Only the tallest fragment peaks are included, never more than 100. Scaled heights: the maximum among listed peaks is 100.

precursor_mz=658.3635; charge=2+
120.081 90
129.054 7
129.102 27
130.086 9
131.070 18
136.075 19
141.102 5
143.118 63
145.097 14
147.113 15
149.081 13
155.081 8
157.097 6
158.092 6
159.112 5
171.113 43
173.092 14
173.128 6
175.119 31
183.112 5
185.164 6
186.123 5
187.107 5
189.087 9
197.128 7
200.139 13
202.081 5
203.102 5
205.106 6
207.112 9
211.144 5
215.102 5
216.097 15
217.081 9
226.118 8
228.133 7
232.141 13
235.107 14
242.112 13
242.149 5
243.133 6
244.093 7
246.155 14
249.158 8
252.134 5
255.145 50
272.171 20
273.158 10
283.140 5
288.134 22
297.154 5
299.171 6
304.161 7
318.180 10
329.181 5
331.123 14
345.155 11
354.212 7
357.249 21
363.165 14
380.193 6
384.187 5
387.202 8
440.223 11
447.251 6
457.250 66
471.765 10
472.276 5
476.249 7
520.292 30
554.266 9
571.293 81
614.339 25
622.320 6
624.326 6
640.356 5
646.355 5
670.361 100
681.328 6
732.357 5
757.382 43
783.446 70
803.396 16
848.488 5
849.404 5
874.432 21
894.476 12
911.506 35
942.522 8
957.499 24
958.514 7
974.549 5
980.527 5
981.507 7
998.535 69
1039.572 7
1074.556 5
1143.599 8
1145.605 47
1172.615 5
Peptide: AVFSQLVNPQGR, probability 0.90
Molecular formula: C58H94N18O17; Calculated mass: 1314.7044 Da; Precursor error: +6.1 ppm; Share of listed intensity explained: 54%; Cleavages seen: 9 of 11; Termini: one end was not made by the enzyme; Residues whose order the peaks leave open: A1-V2, P9-Q10
Labelled peaks: 120.081 imm F, 143.118 a(2), 158.092 y(1)-NH3, 171.113 b(2), 175.119 y(1), 207.112 internal-FS-CO, 216.097 internal-SQ, 226.118 internal-PQ, 232.141 y(2), 235.107 internal-FS, 242.149 internal-QL, 283.140 internal-PQG, 318.180 b(3), 329.181 internal-SQL, 345.155 internal-FSQ-H2O, 363.165 internal-FSQ, 387.202 b(4)-H2O, 440.223 y(4)-NH3, 457.250 y(4), 476.249 internal-FSQL, 554.266 y(5)-NH3, 571.293 y(5), 646.355 b(6), 670.361 y(6), 783.446 y(7), 894.476 y(8)-NH3, 911.506 y(8), 980.527 y(9)-H2O, 981.507 y(9)-NH3, 998.535 y(9), 1145.605 y(10)

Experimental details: Sample source (organism): Marchantia polymorpha. The proteins had been digested by trypsin. MS2 spectra: HCD, acquired on Orbitrap Exploris 480.